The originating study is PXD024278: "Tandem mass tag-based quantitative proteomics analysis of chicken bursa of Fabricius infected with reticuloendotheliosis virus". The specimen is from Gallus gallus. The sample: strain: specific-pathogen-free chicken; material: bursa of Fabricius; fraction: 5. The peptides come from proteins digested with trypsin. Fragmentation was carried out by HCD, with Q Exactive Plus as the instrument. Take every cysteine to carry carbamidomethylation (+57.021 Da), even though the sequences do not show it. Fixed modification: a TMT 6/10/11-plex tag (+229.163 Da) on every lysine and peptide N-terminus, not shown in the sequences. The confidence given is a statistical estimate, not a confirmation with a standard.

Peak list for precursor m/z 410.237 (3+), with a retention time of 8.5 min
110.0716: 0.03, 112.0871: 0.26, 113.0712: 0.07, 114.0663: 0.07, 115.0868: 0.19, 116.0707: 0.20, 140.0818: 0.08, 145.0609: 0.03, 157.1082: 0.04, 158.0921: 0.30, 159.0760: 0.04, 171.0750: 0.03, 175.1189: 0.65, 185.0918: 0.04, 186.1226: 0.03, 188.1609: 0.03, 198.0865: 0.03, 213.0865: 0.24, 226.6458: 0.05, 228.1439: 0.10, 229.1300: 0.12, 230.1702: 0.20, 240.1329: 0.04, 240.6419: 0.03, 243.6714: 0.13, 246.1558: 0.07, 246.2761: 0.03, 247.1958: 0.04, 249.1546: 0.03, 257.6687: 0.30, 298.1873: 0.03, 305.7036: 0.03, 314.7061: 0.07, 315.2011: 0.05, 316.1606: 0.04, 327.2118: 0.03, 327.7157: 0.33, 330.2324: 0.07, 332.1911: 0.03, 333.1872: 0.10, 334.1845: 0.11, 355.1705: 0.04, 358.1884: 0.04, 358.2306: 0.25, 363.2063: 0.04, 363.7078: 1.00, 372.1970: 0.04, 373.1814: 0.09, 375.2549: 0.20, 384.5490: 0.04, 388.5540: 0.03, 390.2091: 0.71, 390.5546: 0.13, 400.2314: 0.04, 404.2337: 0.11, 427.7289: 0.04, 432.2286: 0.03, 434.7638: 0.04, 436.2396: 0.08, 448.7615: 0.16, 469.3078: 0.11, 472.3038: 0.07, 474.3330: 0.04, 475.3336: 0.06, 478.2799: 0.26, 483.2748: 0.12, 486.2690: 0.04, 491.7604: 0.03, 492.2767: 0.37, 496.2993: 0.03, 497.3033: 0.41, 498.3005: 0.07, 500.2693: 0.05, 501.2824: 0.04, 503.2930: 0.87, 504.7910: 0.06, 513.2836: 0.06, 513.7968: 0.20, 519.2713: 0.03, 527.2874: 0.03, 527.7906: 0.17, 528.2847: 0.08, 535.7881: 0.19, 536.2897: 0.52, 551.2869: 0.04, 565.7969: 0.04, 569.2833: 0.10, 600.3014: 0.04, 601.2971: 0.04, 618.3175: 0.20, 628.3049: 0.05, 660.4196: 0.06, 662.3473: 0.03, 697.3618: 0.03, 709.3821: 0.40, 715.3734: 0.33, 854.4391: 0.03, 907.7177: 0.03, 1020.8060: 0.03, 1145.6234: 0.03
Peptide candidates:
1) QRPDLGSAR | 0.99
Mods: only the fixed ones; Molecular formula: C48[13C]4H90N17[15N]O16; Theoretical neutral mass: 1227.6887 Da; Explained intensity: 63%; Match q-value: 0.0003; From protein: DNA replication licensing factor MCM4 (MCM4, E1C2U4); Position in protein: 111-119; Protein's organism: Gallus gallus
Assigned peaks:
ion	m/z
Imm-R-NH3	112.0871
int GS	145.0609
y1-H2O	157.1082
y1-NH3	158.0921
int SA	159.0760
y1	175.1189
int PD-CO	185.0918
int PD	213.0865
y2-H2O	228.1439
y2-NH3	229.1300
whole tag	230.1702
y2	246.1558
b2-NH3 2+	249.1546
b2 2+	257.6687
y3-NH3	316.1606
a1	330.2324
y3	333.1872
y7 2+	358.1884
b1	358.2306
b4 2+	363.7078
y4-H2O	372.1970
y4-NH3	373.1814
y4	390.2091
parent-H2O 3+	404.2337
y8-NH3 2+	427.7289
y8 2+	436.2396
b6 2+	448.7615
b7-H2O 2+	483.2748
y5-NH3	486.2690
b7 2+	492.2767
b2-NH3	497.3033
y5	503.2930
b8 2+	527.7906
y6-NH3	601.2971
y6	618.3175
y7-H2O	697.3618
b4-NH3	709.3821
y7	715.3734
y8-NH3	854.4391